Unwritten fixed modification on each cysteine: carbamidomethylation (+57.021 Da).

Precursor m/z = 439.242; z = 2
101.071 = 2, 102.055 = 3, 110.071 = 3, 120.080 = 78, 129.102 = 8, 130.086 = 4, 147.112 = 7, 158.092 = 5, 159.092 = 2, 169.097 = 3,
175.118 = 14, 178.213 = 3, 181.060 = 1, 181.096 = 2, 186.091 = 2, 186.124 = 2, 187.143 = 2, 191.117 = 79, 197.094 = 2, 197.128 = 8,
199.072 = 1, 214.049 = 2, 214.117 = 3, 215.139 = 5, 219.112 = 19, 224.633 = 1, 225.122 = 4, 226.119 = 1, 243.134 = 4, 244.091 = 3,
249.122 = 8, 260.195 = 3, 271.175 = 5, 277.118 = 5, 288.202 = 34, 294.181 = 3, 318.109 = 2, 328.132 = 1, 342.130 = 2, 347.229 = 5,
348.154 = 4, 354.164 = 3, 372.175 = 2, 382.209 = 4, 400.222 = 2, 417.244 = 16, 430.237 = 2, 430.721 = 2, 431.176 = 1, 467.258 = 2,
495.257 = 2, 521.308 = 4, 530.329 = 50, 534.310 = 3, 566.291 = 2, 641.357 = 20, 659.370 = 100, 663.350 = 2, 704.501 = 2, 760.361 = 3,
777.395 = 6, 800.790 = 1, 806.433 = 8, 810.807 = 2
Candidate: AFEIELR (confidence 50%); or AFELELR (confidence 50%)
Observed mass: 876.469 Da
Interpreted peaks under the best match: 102.055 -> immonium E; 120.080 -> immonium F; 158.092 -> y1-NH3; 175.118 -> y1; 191.117 -> a2; 215.139 -> EI-CO internal; 219.112 -> b2; 225.122 -> EI-H2O internal; 243.134 -> EI internal; 249.122 -> FE-CO internal; 271.175 -> y2-NH3; 277.118 -> FE internal; 288.202 -> y2; 348.154 -> b3; 354.164 -> EIE-H2O internal; 372.175 -> EIE internal; 400.222 -> y3-NH3; 417.244 -> y3; 430.237 -> precursor-H2O²⁺; 530.329 -> y4; 641.357 -> y5-H2O; 659.370 -> y5; 806.433 -> y6

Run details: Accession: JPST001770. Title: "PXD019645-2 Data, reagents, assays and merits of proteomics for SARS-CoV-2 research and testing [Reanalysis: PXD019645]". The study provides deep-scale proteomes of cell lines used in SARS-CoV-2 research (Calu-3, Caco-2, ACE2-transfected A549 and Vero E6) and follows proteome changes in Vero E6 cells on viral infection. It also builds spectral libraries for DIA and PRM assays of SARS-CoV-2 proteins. The enzyme used for digestion was trypsin. The peptides were measured on Orbitrap Fusion Lumos.